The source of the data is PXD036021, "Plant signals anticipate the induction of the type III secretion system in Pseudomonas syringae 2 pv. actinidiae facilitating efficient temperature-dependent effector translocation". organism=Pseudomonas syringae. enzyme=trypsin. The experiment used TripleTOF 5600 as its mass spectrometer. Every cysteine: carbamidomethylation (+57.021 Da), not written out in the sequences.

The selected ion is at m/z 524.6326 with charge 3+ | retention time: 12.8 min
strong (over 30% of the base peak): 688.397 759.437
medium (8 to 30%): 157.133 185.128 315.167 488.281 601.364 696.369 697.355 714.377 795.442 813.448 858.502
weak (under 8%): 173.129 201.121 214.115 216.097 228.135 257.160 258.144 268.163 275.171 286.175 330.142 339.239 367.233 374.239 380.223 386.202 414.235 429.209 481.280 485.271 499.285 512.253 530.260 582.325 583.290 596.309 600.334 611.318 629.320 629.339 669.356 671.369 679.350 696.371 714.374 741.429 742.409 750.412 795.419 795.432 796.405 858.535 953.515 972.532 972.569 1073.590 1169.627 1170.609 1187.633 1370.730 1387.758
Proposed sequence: ALTVNTNVASLNVQK (confident)
Modified residues: none
Theoretical neutral mass: 1570.8679 Da
Bond coverage: 12 of 14
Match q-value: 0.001
Neutral mass: 1570.876 Da
Fragment matches: {"y2": 275.17, "y3": 374.24, "y4": 488.28, "y5": 601.36, "y6": 688.40, "y7": 759.44, "y7^2": 380.22, "y8": 858.50, "y10": 1073.59, "y11": 1187.63, "y13": 1387.76, "b2": 185.13, "b3": 286.18, "b5": 499.29, "b6": 600.33, "b7": 714.38, "b8": 813.45, "y2-18": 257.16, "y2-17": 258.14, "y6-17": 671.37, "y7-18": 741.43, "y7-17": 742.41, "y11-18": 1169.63, "y11-17": 1170.61, "y13-17": 1370.73, "b3-18": 268.16, "b4-18": 367.23, "b5-18": 481.28, "b6-18": 582.33, "b7-18": 696.37, "b7-17": 697.36, "b8-18": 795.43, "a2": 157.13, "internal-TV-28": 173.13, "internal-TV": 201.12, "internal-NT": 216.10, "internal-LN": 228.14, "internal-TVN": 315.17, "internal-NTN": 330.14, "internal-TNVA": 386.20, "internal-SLNV": 414.24, "internal-VNTN": 429.21}